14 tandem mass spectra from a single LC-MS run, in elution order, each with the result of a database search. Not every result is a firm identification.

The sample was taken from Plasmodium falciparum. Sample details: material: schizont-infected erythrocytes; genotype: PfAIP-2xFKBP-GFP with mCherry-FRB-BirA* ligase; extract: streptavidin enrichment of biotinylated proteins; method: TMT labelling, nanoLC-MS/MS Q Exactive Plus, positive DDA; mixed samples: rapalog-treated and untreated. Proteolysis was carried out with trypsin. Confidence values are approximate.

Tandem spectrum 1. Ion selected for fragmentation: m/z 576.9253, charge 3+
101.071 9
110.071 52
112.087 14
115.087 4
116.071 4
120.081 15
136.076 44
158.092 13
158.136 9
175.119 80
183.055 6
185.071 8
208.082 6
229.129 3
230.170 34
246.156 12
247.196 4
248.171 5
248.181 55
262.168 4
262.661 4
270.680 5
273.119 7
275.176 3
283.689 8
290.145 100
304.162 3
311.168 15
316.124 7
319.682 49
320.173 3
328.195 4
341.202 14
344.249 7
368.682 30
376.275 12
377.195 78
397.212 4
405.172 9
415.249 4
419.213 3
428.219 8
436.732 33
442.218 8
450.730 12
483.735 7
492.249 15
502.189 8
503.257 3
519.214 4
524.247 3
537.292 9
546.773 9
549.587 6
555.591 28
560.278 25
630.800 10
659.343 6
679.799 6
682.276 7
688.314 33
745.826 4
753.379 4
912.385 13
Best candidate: [+229.1629]-RHDDFM[+15.9949]YNN[+0.9840]DR [confident, 99%]
Monoisotopic mass: 1727.7525 Da | Backbone bonds with an ion: 9 of 10
Fragment ions: [(110.071, "immonium H"), (112.087, "immonium R-NH3"), (120.081, "immonium F"), (136.076, "immonium Y"), (158.092, "y1-NH3"), (175.119, "y1"), (230.170, "intact tag"), (262.168, "b2++"), (273.119, "y2-NH3"), (290.145, "y2"), (311.168, "b3-NH3++"), (319.682, "b3++"), (368.682, "b4-NH3++"), (377.195, "b4++"), (405.172, "y3"), (442.218, "b5-NH3++"), (450.730, "b5++"), (502.189, "y4-NH3"), (519.214, "y4"), (524.247, "b6++"), (555.591, "prec-CH4SO+++"), (682.276, "y5"), (753.379, "b4"), (912.385, "y7-CH4SO")]

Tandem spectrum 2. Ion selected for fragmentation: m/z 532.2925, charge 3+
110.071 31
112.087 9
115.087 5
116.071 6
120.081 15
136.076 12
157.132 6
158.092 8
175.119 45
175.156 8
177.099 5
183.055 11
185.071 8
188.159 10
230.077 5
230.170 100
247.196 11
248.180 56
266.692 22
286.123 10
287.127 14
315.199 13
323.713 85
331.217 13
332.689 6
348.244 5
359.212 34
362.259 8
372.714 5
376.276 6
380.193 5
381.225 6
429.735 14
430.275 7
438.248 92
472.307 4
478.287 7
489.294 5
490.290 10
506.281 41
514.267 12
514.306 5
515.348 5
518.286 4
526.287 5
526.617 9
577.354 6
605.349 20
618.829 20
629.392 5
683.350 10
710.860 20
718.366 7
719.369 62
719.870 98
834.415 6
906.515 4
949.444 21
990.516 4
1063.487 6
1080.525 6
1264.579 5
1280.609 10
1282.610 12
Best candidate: [+229.1629]-EFVDNN[+0.9840]NK[+229.1629]R [confident, 98%]
Monoisotopic mass: 1593.8517 Da | Backbone bonds with an ion: 8 of 8
Fragment ions: [(112.087, "immonium R-NH3"), (120.081, "immonium F"), (158.092, "y1-NH3"), (175.119, "y1"), (230.077, "int DN"), (230.170, "intact tag"), (266.692, "y2++"), (315.199, "y3-NH3++"), (323.713, "y3++"), (331.217, "a1"), (359.212, "b1"), (372.714, "y4-NH3++"), (381.225, "y4++"), (429.735, "y5-NH3++"), (438.248, "y5++"), (472.307, "int NK[+229.1629]"), (478.287, "a2"), (506.281, "b2"), (515.348, "y2-NH3"), (526.287, "prec-H2O+++"), (526.617, "prec-NH3+++"), (577.354, "a3"), (605.349, "b3"), (618.829, "y8++"), (629.392, "y3-NH3"), (834.415, "b5"), (949.444, "b6"), (990.516, "y6"), (1063.487, "b7")]

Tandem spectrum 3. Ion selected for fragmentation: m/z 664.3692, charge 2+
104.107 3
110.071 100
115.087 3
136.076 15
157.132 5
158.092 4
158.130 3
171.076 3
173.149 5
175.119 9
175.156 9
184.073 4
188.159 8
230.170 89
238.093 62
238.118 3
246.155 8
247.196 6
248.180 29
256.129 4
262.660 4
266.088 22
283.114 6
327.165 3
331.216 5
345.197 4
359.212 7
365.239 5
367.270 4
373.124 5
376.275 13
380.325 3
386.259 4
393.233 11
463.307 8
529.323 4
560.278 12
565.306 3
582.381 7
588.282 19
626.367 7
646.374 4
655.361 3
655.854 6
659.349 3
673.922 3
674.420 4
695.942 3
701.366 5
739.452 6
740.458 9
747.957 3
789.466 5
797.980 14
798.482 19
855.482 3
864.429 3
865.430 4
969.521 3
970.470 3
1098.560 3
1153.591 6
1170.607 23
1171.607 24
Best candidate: [+229.1629]-ENDIYSK[+229.1629] selected as M+1 [tentative, 40%] / [+229.1629]-ENDLYSK[+229.1629] selected as M+1 [tentative, 40%] / something else [doubtful, 20%]
Fragment ions (top candidate): [(136.076, "immonium Y"), (230.170, "intact tag"), (331.216, "a1"), (359.212, "b1"), (376.275, "y1"), (463.307, "y2"), (588.282, "b3"), (626.367, "y3"), (655.361, "prec-NH3++"), (701.366, "b4"), (739.452, "y4"), (740.458, "y4 13C"), (864.429, "b5"), (865.430, "b5 13C")]

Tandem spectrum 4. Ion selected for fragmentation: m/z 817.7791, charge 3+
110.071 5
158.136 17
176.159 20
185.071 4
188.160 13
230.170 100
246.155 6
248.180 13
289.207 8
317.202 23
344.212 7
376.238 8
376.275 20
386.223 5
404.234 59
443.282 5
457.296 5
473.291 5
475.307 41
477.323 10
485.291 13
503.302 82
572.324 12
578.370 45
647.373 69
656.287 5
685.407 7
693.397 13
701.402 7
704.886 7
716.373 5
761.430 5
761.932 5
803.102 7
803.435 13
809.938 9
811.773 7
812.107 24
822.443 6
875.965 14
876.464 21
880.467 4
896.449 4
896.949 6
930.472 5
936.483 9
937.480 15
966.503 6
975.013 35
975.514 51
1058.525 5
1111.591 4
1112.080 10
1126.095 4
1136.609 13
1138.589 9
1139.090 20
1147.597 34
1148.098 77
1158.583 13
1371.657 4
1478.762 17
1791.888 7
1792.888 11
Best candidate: [+229.1629]-SSVPTNN[+0.9840]IDK[+229.1629]NEDTTK[+229.1629] [leaning, 70%] / [+229.1629]-SSVPTN[+0.9840]NIDK[+229.1629]NEDTTK[+229.1629] [doubtful, 30%]
Fragment ions (top candidate): [(230.170, "intact tag"), (289.207, "a1"), (317.202, "b1"), (376.238, "a2"), (376.275, "y1"), (386.223, "b2-H2O"), (404.234, "b2"), (473.291, "int DK[+229.1629]"), (475.307, "a3"), (477.323, "y2"), (485.291, "b3-H2O"), (503.302, "b3"), (578.370, "y3"), (647.373, "y7++"), (656.287, "int PTNN[+0.9840]ID"), (693.397, "y4"), (701.402, "b5"), (704.886, "y8++"), (716.373, "int DK[+229.1629]NE"), (761.430, "y9++"), (761.932, "y9++ 13C"), (809.938, "y10-H2O++"), (811.773, "prec-H2O+++"), (812.107, "prec-NH3+++"), (822.443, "y5"), (875.965, "y11++"), (876.464, "y11++ 13C"), (930.472, "b7"), (936.483, "y6"), (937.480, "b13++"), (966.503, "y13-NH3++"), (975.013, "y13++"), (975.514, "y13++ 13C"), (1158.583, "b9")]

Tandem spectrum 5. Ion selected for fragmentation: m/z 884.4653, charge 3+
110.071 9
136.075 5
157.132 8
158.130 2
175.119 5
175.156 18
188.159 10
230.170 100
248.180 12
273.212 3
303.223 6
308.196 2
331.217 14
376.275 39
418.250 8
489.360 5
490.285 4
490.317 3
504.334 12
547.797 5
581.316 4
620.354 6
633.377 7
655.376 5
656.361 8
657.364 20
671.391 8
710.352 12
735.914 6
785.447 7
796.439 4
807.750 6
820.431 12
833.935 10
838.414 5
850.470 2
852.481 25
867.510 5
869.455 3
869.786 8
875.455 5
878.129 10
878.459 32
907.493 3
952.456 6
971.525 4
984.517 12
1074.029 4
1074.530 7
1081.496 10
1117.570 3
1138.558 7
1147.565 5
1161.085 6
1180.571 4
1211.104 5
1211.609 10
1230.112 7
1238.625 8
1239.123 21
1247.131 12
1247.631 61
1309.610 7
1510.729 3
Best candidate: [+229.1629]-TSYEQNEVEK[+229.1629]TSYEQK[+229.1629] selected as M+1 [fairly confident, 90%]
Monoisotopic mass: 2649.3742 Da | Backbone bonds with an ion: 14 of 15
Fragment ions: [(136.075, "immonium Y"), (230.170, "intact tag"), (303.223, "a1"), (331.217, "b1"), (376.275, "y1"), (418.250, "b2"), (504.334, "y2"), (581.316, "b3"), (633.377, "y3"), (671.391, "y7++"), (710.352, "b4"), (735.914, "y8++"), (785.447, "y9++"), (796.439, "y4"), (833.935, "b10++"), (838.414, "b5"), (875.455, "b11-H2O++"), (878.129, "prec-H2O+++"), (878.459, "prec-NH3+++"), (952.456, "b6"), (984.517, "y6"), (1074.029, "b14++"), (1074.530, "b14++ 13C"), (1081.496, "b7"), (1180.571, "b8"), (1309.610, "b9")]

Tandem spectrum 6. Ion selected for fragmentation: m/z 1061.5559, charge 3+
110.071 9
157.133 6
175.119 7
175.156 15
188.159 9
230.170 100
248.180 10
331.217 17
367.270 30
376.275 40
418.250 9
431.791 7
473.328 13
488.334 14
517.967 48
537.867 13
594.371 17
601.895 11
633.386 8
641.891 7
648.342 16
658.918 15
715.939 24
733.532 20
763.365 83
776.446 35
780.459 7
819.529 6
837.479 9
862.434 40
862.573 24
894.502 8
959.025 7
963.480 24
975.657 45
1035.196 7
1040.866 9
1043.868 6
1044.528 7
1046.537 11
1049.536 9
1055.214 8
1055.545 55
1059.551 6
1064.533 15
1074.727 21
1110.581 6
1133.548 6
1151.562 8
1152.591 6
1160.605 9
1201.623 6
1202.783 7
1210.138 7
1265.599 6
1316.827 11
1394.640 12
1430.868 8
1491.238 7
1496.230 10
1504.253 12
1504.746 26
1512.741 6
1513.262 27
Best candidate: [+229.1629]-TSTEDVTTSNENNENNQVLEK[+229.1629]K[+229.1629] selected as M+1 [confident, 99%]
Monoisotopic mass: 3180.6355 Da | Backbone bonds with an ion: 20 of 21
Fragment ions: [(230.170, "intact tag"), (331.217, "b1"), (367.270, "y2++"), (376.275, "y1"), (418.250, "b2"), (431.791, "y3++"), (488.334, "y4++"), (537.867, "y5++"), (601.895, "y6++"), (648.342, "b4"), (658.918, "y7++"), (715.939, "y8++"), (733.532, "y2"), (763.365, "b5"), (780.459, "y9++"), (837.479, "y10++"), (862.434, "b6"), (862.573, "y3"), (894.502, "y11++"), (959.025, "y12++"), (963.480, "b7"), (975.657, "y4"), (1055.214, "prec-H2O+++"), (1055.545, "prec-NH3+++"), (1059.551, "y14++"), (1064.533, "b8"), (1074.727, "y5"), (1133.548, "b9-H2O"), (1151.562, "b9"), (1160.605, "y16++"), (1201.623, "y17-NH3++"), (1202.783, "y6"), (1210.138, "y17++"), (1265.599, "b10"), (1316.827, "y7"), (1394.640, "b11"), (1430.868, "y8")]

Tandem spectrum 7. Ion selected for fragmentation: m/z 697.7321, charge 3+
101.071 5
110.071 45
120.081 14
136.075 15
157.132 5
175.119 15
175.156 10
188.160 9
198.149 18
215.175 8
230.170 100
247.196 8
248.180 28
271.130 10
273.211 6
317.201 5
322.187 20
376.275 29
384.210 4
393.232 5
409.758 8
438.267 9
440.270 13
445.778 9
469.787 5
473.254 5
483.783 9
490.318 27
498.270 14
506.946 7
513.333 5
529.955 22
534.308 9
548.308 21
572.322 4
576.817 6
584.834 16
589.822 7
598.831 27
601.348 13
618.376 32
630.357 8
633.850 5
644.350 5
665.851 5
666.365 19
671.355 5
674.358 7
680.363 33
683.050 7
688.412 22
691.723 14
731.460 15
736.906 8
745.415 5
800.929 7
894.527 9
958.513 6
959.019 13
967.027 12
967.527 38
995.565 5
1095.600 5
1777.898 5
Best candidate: [+229.1629]-YK[+229.1629]ESETYIQNK[+229.1629] selected as M+1 [confident, 99%]
Monoisotopic mass: 2089.1664 Da | Backbone bonds with an ion: 9 of 10
Fragment ions: [(101.071, "immonium Q"), (136.075, "immonium Y"), (230.170, "intact tag"), (376.275, "y1"), (393.232, "b1"), (440.270, "b3++"), (483.783, "b4++"), (490.318, "y2"), (548.308, "b5++"), (589.822, "b6-H2O++"), (598.831, "b6++"), (601.348, "y3-NH3"), (618.376, "y3"), (671.355, "b7-H2O++"), (680.363, "b7++"), (691.723, "prec-NH3+++"), (731.460, "y4"), (736.906, "b8++"), (800.929, "b9++"), (894.527, "y5"), (995.565, "y6"), (1095.600, "b5")]

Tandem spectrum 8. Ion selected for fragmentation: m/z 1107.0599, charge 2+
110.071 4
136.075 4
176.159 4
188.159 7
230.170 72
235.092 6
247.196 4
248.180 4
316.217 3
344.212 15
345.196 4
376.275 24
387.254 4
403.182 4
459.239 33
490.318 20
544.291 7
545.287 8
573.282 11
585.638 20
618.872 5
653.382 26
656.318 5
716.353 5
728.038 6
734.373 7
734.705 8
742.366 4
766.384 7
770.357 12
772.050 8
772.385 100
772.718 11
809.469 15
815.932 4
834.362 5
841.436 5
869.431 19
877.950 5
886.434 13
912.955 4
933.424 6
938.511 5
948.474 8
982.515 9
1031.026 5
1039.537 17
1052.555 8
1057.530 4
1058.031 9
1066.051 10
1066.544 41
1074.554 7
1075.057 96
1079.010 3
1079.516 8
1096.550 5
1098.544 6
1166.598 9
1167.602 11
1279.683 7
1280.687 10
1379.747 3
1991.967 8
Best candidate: [+229.1629]-NDNM[+15.9949]NVINNEGVYNK[+229.1629] selected as M+1 [confident, 99%]
Monoisotopic mass: 2211.0996 Da | Backbone bonds with an ion: 12 of 14
Fragment ions: [(136.075, "immonium Y"), (230.170, "intact tag"), (316.217, "a1"), (344.212, "b1"), (376.275, "y1"), (459.239, "b2"), (490.318, "y2"), (545.287, "a3"), (573.282, "b3"), (653.382, "y3"), (656.318, "b4-CH4SO"), (770.357, "b5-CH4SO"), (809.469, "y5"), (834.362, "b5"), (869.431, "b6-CH4SO"), (933.424, "b6"), (938.511, "y6"), (982.515, "b7-CH4SO"), (1052.555, "y7"), (1074.554, "prec-CH4SO++"), (1075.057, "prec-CH4SO++ 13C"), (1096.550, "b8-CH4SO"), (1166.598, "y8"), (1167.602, "y8 13C"), (1279.683, "y9"), (1280.687, "y9 13C")]

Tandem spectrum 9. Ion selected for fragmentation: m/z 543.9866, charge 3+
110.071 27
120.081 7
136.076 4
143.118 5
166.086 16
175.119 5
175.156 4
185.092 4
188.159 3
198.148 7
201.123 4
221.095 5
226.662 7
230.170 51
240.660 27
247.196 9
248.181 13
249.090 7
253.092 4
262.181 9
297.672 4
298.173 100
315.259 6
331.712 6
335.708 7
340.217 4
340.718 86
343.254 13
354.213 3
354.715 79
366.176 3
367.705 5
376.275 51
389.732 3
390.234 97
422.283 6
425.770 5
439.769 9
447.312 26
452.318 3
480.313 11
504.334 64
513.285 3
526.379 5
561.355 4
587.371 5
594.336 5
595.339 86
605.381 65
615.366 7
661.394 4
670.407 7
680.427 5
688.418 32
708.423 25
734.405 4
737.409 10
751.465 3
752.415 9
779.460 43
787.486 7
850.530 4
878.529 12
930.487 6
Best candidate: [+229.1629]-IHDIAVM[+15.9949]TGAK[+229.1629] [confident, 99%]
Monoisotopic mass: 1628.9326 Da | Backbone bonds with an ion: 10 of 10
Fragment ions: [(110.071, "immonium H"), (221.095, "int M[+15.9949]T-CO"), (230.170, "intact tag"), (240.660, "b2++"), (249.090, "int M[+15.9949]T"), (253.092, "int HD"), (298.173, "b3++"), (315.259, "a1"), (343.254, "b1"), (354.715, "b4++"), (366.176, "int HDI"), (367.705, "y5-H2O++"), (376.275, "y1"), (390.234, "b5++"), (439.769, "b6++"), (447.312, "y2"), (452.318, "a2"), (480.313, "b2"), (504.334, "y3"), (513.285, "b7++"), (587.371, "y4-H2O"), (595.339, "b3"), (605.381, "y4"), (680.427, "a4"), (688.418, "y5-CH4SO"), (708.423, "b4"), (734.405, "y5-H2O"), (751.465, "a5"), (752.415, "y5"), (779.460, "b5"), (787.486, "y6-CH4SO"), (850.530, "a6"), (878.529, "b6")]

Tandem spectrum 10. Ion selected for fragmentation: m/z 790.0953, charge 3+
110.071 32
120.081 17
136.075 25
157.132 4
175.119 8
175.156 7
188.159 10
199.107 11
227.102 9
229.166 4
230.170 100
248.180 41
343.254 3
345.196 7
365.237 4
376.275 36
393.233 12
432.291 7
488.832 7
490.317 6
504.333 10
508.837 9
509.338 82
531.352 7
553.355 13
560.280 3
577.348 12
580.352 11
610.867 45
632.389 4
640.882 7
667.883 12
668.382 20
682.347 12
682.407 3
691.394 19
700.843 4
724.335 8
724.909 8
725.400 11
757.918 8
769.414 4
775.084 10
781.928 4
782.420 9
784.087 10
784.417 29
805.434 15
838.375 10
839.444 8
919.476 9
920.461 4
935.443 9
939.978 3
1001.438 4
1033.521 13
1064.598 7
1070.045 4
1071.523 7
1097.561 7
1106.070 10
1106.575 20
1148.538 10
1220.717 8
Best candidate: [+229.1629]-YLK[+229.1629]LEDN[+0.9840]NNNNSNK[+229.1629] [fairly confident, 90%] / [+229.1629]-YLK[+229.1629]LEDNNN[+0.9840]NNSNK[+229.1629] [doubtful, 5%]
Monoisotopic mass: 2367.2639 Da | Backbone bonds with an ion: 12 of 13
Fragment ions (top candidate): [(136.075, "immonium Y"), (230.170, "intact tag"), (365.237, "a1"), (376.275, "y1"), (393.233, "b1"), (432.291, "b3++"), (488.832, "b4++"), (490.317, "y2"), (553.355, "b5++"), (577.348, "y3"), (610.867, "b6++"), (668.382, "b7++"), (691.394, "y4"), (725.400, "b8++"), (782.420, "b9++"), (784.087, "prec-H2O+++"), (784.417, "prec-NH3+++"), (805.434, "y5"), (839.444, "b10++"), (919.476, "y6"), (939.978, "b12++"), (1033.521, "y7"), (1148.538, "y8"), (1220.717, "b6")]

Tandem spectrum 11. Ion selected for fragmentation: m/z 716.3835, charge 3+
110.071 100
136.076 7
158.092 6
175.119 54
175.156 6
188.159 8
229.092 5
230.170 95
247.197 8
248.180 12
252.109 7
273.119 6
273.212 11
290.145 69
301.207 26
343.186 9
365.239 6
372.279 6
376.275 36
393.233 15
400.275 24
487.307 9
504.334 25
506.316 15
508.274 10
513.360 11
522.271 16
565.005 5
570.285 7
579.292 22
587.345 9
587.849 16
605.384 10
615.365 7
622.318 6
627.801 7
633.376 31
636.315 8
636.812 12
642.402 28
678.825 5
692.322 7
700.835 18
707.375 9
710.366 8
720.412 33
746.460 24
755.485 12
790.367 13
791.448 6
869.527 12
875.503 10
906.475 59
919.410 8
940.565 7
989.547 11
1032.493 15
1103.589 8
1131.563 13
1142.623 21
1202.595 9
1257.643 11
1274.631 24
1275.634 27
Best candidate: [+229.1629]-YLVDADHNNELQ[+0.9840]QK[+229.1629] selected as M+1 [fairly confident, 90%]
Monoisotopic mass: 2145.1108 Da | Backbone bonds with an ion: 13 of 13
Fragment ions: [(110.071, "immonium H"), (136.076, "immonium Y"), (229.092, "int NN"), (230.170, "intact tag"), (252.109, "int HN"), (365.239, "a1"), (376.275, "y1"), (393.233, "b1"), (487.307, "y2-NH3"), (504.334, "y2"), (506.316, "b2"), (522.271, "b7++"), (570.285, "b8-H2O++"), (579.292, "b8++"), (605.384, "b3"), (615.365, "y3-H2O"), (627.801, "b9-NH3++"), (633.376, "y3"), (636.315, "b9++"), (636.812, "b9++ 13C"), (692.322, "b10-NH3++"), (700.835, "b10++"), (710.366, "prec-NH3+++"), (720.412, "b4"), (746.460, "y4"), (791.448, "b5"), (875.503, "y5"), (906.475, "b6"), (989.547, "y6"), (1103.589, "y7")]

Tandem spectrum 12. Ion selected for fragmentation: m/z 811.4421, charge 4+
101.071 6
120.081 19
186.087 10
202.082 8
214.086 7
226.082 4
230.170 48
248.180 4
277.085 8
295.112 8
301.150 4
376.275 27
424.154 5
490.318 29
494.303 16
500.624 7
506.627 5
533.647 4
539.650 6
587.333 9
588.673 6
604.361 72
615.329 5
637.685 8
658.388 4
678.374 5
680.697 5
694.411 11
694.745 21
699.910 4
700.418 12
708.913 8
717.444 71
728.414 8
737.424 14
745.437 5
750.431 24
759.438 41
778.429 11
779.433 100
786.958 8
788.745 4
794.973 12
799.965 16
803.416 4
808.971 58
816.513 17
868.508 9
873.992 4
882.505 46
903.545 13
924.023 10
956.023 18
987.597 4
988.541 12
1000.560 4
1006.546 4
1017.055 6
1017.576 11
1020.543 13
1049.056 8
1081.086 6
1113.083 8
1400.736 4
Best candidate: [+229.1629]-K[+229.1629]REDINTTTVFM[+15.9949]EGQNSVINNK[+229.1629] selected as M+1 [fairly confident, 95%]
Monoisotopic mass: 3240.7381 Da | Backbone bonds with an ion: 16 of 21
Fragment ions: [(101.071, "immonium Q"), (120.081, "immonium F"), (186.087, "int GQ"), (202.082, "int NS"), (230.170, "intact tag"), (277.085, "int M[+15.9949]E"), (295.112, "int FM[+15.9949]"), (301.150, "int NSV"), (376.275, "y1"), (424.154, "int FM[+15.9949]E"), (490.318, "y2"), (494.303, "b4++"), (506.627, "b9+++"), (539.650, "b10+++"), (587.333, "y3-NH3"), (588.673, "b11+++"), (604.361, "y3"), (637.685, "b12+++"), (658.388, "b7++"), (680.697, "b13+++"), (699.910, "b8-H2O++"), (700.418, "y4-NH3"), (708.913, "b8++"), (717.444, "y4"), (750.431, "b9-H2O++"), (759.438, "b9++"), (799.965, "b10-H2O++"), (808.971, "b10++"), (816.513, "y5"), (873.992, "b11-NH3++"), (882.505, "b11++"), (903.545, "y6"), (956.023, "b12++"), (987.597, "b4"), (1000.560, "y7-NH3"), (1020.543, "b13++"), (1049.056, "b14++"), (1113.083, "b15++")]

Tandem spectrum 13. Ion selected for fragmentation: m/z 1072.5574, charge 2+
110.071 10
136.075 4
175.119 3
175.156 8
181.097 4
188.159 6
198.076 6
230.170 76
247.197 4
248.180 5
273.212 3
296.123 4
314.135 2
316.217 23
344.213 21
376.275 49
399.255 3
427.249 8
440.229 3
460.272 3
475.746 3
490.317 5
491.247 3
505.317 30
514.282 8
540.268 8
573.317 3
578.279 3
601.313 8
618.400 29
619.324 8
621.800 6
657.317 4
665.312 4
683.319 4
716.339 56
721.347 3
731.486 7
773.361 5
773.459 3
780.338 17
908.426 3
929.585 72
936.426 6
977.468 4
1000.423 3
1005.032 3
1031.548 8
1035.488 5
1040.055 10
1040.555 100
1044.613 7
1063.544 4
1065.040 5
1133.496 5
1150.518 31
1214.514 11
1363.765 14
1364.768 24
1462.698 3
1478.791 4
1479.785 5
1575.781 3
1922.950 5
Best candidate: [+229.1629]-NM[+15.9949]SSN[+0.9840]GYVDPTIIEK[+229.1629] selected as M+1 [fairly confident, 90%]
Monoisotopic mass: 2142.0920 Da | Backbone bonds with an ion: 12 of 14
Fragment ions: [(136.075, "immonium Y"), (230.170, "intact tag"), (296.123, "int DPT-H2O"), (314.135, "int DPT"), (316.217, "a1"), (344.213, "b1"), (376.275, "y1"), (427.249, "b2-CH4SO"), (491.247, "b2"), (505.317, "y2"), (514.282, "b3-CH4SO"), (578.279, "b3"), (601.313, "b4-CH4SO"), (618.400, "y3"), (665.312, "b4"), (716.339, "b5-CH4SO"), (731.486, "y4"), (773.361, "b6-CH4SO"), (780.338, "b5"), (929.585, "y6"), (936.426, "b7-CH4SO"), (1000.423, "b7"), (1035.488, "b8-CH4SO"), (1040.055, "prec-CH4SO++"), (1040.555, "prec-CH4SO++ 13C"), (1044.613, "y7"), (1063.544, "prec-NH3++"), (1150.518, "b9-CH4SO"), (1214.514, "b9"), (1363.765, "y10"), (1364.768, "y10 13C"), (1478.791, "y11"), (1479.785, "y11 13C")]

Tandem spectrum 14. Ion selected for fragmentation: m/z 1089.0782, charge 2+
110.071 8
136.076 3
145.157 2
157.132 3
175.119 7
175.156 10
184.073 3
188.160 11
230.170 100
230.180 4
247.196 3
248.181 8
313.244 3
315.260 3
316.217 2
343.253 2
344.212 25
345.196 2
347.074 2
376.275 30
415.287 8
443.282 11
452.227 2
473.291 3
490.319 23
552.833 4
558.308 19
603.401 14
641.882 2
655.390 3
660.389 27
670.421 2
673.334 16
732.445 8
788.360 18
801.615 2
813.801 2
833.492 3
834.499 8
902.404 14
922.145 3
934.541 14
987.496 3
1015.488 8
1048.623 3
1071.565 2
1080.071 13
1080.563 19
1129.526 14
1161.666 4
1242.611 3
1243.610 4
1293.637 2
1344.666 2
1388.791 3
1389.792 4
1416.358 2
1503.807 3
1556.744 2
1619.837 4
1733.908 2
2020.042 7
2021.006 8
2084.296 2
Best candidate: [+229.1629]-NVDDDNLNITTEINK[+229.1629] selected as M+1 [fairly confident, 90%]
Monoisotopic mass: 2175.1425 Da | Backbone bonds with an ion: 14 of 14
Fragment ions: [(230.170, "intact tag"), (316.217, "a1"), (344.212, "b1"), (376.275, "y1"), (415.287, "a2"), (443.282, "b2"), (473.291, "y2-NH3"), (490.319, "y2"), (558.308, "b3"), (603.401, "y3"), (673.334, "b4"), (732.445, "y4"), (788.360, "b5"), (833.492, "y5"), (834.499, "y5 13C"), (902.404, "b6"), (934.541, "y6"), (987.496, "a7"), (1015.488, "b7"), (1080.071, "prec-NH3++"), (1080.563, "prec-NH3++ 13C"), (1129.526, "b8"), (1161.666, "y8"), (1242.611, "b9"), (1243.610, "b9 13C"), (1388.791, "y10"), (1389.792, "y10 13C"), (1503.807, "y11")]